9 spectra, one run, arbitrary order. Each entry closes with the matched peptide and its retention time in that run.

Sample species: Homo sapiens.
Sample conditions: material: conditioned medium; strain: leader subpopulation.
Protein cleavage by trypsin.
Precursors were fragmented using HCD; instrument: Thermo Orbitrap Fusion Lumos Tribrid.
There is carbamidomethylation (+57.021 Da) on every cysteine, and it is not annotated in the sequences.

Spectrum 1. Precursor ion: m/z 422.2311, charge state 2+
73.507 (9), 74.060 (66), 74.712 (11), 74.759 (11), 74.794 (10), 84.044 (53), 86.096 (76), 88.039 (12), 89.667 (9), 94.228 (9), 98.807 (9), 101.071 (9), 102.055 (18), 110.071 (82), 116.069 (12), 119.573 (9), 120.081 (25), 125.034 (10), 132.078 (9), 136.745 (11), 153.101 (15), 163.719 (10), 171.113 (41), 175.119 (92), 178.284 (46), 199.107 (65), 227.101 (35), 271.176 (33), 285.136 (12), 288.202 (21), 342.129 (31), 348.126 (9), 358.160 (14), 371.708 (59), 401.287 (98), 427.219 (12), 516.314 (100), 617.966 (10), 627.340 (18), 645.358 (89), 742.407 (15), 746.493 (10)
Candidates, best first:
- TPEDILR [near certain, 99%]
What each peak is:
y1	175.119
y2	288.202
y3	401.287
y4	516.314
y5	645.358
y6	742.407
y6^2+	371.708
b2	199.107
y2-NH3	271.176
y5-H2O	627.340
a1	74.060
a2	171.113
int(PE)	227.101
int(PED)	342.129
int(EDI)	358.160
imm. E-H2O	84.044
imm. L/I	86.096
imm. D	88.039
imm. E	102.055
RT (min): 13.7

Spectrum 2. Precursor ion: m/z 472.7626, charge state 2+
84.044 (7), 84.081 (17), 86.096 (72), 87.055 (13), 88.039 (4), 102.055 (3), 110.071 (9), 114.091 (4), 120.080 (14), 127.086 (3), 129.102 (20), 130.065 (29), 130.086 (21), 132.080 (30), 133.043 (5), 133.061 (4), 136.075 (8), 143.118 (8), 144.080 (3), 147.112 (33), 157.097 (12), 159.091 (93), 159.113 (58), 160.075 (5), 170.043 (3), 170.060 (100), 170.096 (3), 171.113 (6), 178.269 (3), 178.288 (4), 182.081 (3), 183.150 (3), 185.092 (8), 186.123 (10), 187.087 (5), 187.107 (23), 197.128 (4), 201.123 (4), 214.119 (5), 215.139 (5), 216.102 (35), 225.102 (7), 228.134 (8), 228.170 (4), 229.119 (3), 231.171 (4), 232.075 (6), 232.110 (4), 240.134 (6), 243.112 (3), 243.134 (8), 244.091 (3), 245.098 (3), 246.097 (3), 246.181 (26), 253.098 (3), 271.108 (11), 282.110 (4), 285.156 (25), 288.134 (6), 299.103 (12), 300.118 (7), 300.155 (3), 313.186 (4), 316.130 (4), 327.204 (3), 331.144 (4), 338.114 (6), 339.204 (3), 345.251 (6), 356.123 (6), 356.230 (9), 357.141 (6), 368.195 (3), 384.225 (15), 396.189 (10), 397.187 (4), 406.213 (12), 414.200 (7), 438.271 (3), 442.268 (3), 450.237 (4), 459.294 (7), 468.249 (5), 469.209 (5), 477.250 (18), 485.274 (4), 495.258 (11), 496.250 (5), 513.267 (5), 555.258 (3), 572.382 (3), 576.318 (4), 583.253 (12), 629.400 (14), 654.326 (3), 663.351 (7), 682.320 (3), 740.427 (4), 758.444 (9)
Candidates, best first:
- WEGLNVVK [near certain, 99%]
What each peak is:
y1	147.112
y2	246.181
y3	345.251
y4	459.294
y5	572.382
y6	629.400
y7	758.444
b2	316.130
y1-H2O	129.102
y1-NH3	130.086
y2-H2O	228.170
y4-NH3	442.268
y7-H2O	740.427
b5-NH3	583.253
b6-NH3	682.320
a2	288.134
int(GLN)	285.156
int(EGL)	300.155
int(NVV)	313.186
int(LNV)	327.204
int(GLNV)	384.225
int(EGLN)	414.200
imm. E-H2O	84.044
imm. K-NH3	84.081
imm. L/I	86.096
imm. N	87.055
imm. E	102.055
imm. W	159.091
RT (min): 24.1

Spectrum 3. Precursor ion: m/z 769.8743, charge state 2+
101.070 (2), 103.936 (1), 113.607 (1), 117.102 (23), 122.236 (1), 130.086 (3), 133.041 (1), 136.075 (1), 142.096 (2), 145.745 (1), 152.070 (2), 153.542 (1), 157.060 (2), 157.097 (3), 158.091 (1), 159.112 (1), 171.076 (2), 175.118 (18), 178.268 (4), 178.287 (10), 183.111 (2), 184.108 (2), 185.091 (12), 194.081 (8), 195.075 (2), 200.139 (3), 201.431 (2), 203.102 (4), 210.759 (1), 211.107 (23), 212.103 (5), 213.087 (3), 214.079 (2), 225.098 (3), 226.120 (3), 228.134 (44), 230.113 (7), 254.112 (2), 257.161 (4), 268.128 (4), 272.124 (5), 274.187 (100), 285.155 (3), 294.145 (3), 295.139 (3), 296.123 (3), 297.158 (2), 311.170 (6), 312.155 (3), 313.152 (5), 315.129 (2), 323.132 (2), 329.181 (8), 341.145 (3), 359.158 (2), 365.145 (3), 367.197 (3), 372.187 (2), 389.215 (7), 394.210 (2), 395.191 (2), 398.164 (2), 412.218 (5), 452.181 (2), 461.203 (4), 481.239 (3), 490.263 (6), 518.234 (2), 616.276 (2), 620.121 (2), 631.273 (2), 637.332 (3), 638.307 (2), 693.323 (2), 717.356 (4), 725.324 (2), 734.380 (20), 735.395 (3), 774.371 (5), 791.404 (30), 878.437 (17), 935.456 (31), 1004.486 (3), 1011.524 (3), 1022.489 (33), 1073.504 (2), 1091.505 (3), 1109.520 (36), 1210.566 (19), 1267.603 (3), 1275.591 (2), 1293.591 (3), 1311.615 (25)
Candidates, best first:
- VQTTSSGSGPFTDVR [near certain, 99%]
What each peak is:
y1	175.118
y2	274.187
y3	389.215
y4	490.263
y5	637.332
y6	734.380
y7	791.404
y8	878.437
y9	935.456
y10	1022.489
y11	1109.520
y12	1210.566
y13	1311.615
b2	228.134
b3	329.181
y1-NH3	158.091
y2-NH3	257.161
y3-NH3	372.187
y6-NH3	717.356
y7-NH3	774.371
y10-H2O	1004.486
y11-H2O	1091.505
b2-NH3	211.107
b3-H2O	311.170
b3-NH3	312.155
b4-H2O	412.218
a2	200.139
int(TT-H2O)	185.091
int(TT)	203.102
int(QT-H2O)	212.103
int(QT)	230.113
int(PFTD)	461.203
imm. Q	101.070
RT (min): 15.6

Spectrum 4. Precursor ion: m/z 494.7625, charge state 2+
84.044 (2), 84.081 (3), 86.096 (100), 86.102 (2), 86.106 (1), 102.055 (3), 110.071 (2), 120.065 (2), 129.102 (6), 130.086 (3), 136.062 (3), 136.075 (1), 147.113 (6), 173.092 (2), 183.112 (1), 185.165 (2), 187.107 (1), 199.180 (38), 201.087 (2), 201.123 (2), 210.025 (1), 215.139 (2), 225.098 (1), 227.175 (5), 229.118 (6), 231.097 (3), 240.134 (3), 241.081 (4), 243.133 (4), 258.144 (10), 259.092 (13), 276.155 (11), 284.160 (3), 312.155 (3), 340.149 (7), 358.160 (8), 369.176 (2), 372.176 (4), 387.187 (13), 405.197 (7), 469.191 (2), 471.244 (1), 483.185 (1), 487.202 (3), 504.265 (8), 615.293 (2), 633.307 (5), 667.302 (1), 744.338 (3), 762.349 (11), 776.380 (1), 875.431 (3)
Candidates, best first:
- IIEEVEEK [near certain, 99%]
What each peak is:
y1	147.113
y2	276.155
y3	405.197
y4	504.265
y5	633.307
y6	762.349
y7	875.431
b2	227.175
y1-H2O	129.102
y1-NH3	130.086
y2-H2O	258.144
y3-H2O	387.187
y5-H2O	615.293
y6-H2O	744.338
a2	199.180
int(EV-CO)	201.123
int(IE-CO)	215.139
int(EV)	229.118
int(EE-CO)	231.097
int(EE-H2O)	241.081
int(IE)	243.133
int(EE)	259.092
int(EEV-H2O)	340.149
int(EEV)	358.160
int(IEE)	372.176
int(IEEV)	471.244
int(EEVE)	487.202
imm. E-H2O	84.044
imm. K-NH3	84.081
imm. L/I	86.096
imm. E	102.055
RT (min): 9.4

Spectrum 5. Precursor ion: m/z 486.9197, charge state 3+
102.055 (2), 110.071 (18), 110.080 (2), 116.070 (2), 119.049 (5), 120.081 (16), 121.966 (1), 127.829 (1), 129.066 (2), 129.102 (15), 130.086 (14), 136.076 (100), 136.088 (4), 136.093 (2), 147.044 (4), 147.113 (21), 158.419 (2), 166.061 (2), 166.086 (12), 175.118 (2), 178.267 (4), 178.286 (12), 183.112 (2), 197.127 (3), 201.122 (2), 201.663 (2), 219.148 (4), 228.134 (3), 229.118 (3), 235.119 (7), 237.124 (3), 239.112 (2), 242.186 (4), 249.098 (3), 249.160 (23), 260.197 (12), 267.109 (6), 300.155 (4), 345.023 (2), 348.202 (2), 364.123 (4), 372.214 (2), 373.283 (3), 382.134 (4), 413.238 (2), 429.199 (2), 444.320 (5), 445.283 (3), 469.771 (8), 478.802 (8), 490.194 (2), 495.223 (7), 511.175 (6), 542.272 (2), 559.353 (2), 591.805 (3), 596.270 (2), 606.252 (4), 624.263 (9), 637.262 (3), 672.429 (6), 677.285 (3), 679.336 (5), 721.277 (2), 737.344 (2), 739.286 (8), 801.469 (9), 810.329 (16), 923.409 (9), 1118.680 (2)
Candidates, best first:
- YIDEHELDALLK [near certain, 99%]
What each peak is:
y1	147.113
y2	260.197
y3	373.283
y4	444.320
y5	559.353
y6	672.429
y7	801.469
y8^2+	469.771
y10^2+	591.805
y1-H2O	129.102
y1-NH3	130.086
y2-H2O	242.186
a2	249.160
int(ID-CO)	201.122
int(ID)	229.118
int(EH-CO)	239.112
int(EH-H2O)	249.098
int(EH)	267.109
int(LDA)	300.155
int(DEH-H2O)	364.123
int(DEH)	382.134
int(LDAL)	413.238
int(ELDA)	429.199
int(IDEH)	495.223
int(DEHE)	511.175
imm. E	102.055
imm. H	110.071
imm. Y	136.076
RT (min): 39.0

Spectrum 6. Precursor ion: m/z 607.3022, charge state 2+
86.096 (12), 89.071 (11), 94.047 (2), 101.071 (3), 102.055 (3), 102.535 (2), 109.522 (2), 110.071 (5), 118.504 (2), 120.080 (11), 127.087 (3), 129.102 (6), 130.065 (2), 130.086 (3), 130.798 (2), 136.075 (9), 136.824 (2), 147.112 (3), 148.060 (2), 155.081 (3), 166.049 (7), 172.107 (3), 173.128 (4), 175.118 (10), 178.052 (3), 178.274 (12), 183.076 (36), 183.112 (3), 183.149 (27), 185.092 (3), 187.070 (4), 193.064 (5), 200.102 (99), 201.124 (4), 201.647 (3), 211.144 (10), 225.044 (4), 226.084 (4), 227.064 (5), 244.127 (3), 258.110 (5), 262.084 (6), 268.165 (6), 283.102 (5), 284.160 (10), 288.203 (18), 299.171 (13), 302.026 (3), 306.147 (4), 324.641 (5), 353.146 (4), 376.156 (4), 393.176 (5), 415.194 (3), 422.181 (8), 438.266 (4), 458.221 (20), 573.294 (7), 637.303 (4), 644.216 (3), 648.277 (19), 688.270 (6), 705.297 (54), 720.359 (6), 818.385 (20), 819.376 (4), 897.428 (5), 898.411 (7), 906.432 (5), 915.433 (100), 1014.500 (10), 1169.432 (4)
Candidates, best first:
- AQVPLGPECSR [near certain, 99%]
What each peak is:
y1	175.118
y3	422.181
y5	648.277
y5^2+	324.641
y6	705.297
y7	818.385
y8	915.433
y8^2+	458.221
y9	1014.500
b2	200.102
b3	299.171
y6-NH3	688.270
y8-H2O	897.428
y8-NH3	898.411
b2-NH3	183.076
a2	172.107
int(GP-CO)	127.087
int(GP)	155.081
int(PL-CO)	183.149
int(PL)	211.144
int(PLG)	268.165
imm. L/I	86.096
imm. Q	101.071
imm. E	102.055
RT (min): 13.2

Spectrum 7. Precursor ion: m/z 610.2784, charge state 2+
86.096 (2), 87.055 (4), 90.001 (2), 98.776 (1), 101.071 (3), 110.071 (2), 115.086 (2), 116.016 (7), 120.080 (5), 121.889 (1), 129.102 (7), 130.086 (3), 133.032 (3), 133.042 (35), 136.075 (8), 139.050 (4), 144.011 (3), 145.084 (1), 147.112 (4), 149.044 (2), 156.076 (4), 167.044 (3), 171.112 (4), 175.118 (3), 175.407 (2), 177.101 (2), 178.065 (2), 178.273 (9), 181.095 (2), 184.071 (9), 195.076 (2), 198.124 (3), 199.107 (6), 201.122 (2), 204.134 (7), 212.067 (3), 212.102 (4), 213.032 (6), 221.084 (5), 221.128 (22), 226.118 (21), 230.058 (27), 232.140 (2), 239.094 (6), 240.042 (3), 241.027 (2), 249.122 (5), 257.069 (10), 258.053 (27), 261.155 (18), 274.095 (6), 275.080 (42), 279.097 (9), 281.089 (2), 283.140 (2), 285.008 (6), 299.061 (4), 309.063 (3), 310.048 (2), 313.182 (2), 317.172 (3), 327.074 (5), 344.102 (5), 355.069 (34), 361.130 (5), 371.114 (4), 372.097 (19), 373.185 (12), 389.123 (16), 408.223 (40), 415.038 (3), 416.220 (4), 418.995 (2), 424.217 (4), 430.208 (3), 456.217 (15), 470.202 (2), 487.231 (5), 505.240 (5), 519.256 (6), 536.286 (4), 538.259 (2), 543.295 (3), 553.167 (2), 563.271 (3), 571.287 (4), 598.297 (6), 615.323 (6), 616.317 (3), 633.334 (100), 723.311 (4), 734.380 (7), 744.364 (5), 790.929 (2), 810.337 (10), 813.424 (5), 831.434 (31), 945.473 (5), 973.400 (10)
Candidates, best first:
- CNNPTPQFGGK [near certain, 99%]
What each peak is:
y1	147.112
y2	204.134
y3	261.155
y4	408.223
y5	536.286
y6	633.334
y6^2+	317.172
y7	734.380
y8	831.434
y8^2+	416.220
y9	945.473
b2	275.080
b3	389.123
y1-H2O	129.102
y1-NH3	130.086
y5-NH3	519.256
y8-H2O	813.424
b2-H2O	257.069
b2-NH3	258.053
b3-H2O	371.114
b3-NH3	372.097
a1	133.042
a3	361.130
int(PT-CO)	171.112
int(PT-H2O)	181.095
int(PQ-CO)	198.124
int(PT)	199.107
int(NP)	212.102
int(PQ)	226.118
int(PQF)	373.185
int(PTPQ)	424.217
int(PQFG)	430.208
int(PQFGG)	487.231
int(PTPQF)	571.287
imm. N	87.055
imm. Q	101.071
imm. F	120.080
RT (min): 8.0

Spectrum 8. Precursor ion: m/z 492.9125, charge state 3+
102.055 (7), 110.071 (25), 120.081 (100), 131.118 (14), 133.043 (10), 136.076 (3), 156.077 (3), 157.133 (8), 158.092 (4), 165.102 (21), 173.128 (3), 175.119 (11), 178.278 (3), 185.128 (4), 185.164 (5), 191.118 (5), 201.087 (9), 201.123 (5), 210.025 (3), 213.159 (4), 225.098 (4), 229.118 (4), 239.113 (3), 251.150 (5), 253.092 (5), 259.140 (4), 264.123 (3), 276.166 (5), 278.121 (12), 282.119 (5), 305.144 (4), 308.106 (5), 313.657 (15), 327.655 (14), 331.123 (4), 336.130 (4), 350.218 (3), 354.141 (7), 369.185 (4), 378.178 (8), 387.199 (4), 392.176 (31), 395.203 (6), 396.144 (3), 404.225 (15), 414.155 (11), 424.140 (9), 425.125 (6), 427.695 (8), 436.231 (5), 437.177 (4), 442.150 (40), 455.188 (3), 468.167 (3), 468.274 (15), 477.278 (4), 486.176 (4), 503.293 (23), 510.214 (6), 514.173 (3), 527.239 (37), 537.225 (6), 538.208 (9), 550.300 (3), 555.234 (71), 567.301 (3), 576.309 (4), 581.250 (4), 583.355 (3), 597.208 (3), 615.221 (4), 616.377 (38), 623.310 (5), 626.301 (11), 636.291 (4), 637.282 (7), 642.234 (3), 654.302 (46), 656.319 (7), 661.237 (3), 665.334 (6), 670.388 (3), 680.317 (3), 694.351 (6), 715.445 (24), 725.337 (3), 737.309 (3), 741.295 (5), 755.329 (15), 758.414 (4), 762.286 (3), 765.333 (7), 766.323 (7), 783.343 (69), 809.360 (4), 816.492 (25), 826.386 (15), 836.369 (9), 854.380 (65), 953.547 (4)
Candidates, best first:
- FCTDHTVLVQTR [near certain, 99%]
What each peak is:
y1	175.119
y2	276.166
y3	404.225
y4	503.293
y5	616.377
y6	715.445
y7	816.492
y8	953.547
y8^2+	477.278
y11^2+	665.334
b2	308.106
b5	661.237
b5^2+	331.123
b6	762.286
y1-NH3	158.092
y2-NH3	259.140
y3-NH3	387.199
y8-H2O^2+	468.274
y10-H2O^2+	576.309
int(TDH-H2O)	336.130
int(TDH)	354.141
int(TDHT)	455.188
int(CTDH)	514.173
imm. H	110.071
imm. F	120.081
imm. C(cam)	133.043
RT (min): 15.2

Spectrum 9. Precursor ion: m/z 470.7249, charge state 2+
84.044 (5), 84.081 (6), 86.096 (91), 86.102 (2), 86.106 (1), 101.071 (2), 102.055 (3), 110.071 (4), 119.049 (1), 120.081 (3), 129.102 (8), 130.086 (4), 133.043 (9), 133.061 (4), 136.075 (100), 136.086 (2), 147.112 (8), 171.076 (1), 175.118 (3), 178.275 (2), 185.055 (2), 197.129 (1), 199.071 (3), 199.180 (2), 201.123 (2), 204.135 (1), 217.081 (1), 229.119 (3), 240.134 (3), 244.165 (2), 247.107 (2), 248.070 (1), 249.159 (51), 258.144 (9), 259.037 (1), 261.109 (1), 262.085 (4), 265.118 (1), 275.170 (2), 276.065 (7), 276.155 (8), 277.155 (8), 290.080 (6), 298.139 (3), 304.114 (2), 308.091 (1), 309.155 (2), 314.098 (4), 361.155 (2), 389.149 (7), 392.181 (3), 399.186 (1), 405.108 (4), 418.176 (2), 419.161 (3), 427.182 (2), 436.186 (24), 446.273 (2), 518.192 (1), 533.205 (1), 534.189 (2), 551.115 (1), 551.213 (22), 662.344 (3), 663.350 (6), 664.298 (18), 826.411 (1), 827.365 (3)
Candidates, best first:
- LYIDCEK [near certain, 99%]
What each peak is:
y1	147.112
y2	276.155
y3	436.186
y4	551.213
y5	664.298
y6	827.365
b2	277.155
y1-H2O	129.102
y1-NH3	130.086
y2-H2O	258.144
y3-H2O	418.176
y3-NH3	419.161
y4-H2O	533.205
y4-NH3	534.189
a2	249.159
int(ID-CO)	201.123
int(ID)	229.119
int(DC-CO)	248.070
int(CE-CO)	262.085
int(DC)	276.065
int(CE)	290.080
int(IDC)	389.149
int(YID)	392.181
int(DCE)	405.108
int(IDCE)	518.192
imm. E-H2O	84.044
imm. K-NH3	84.081
imm. L/I	86.096
imm. E	102.055
imm. C(cam)	133.043
imm. Y	136.075
RT (min): 10.0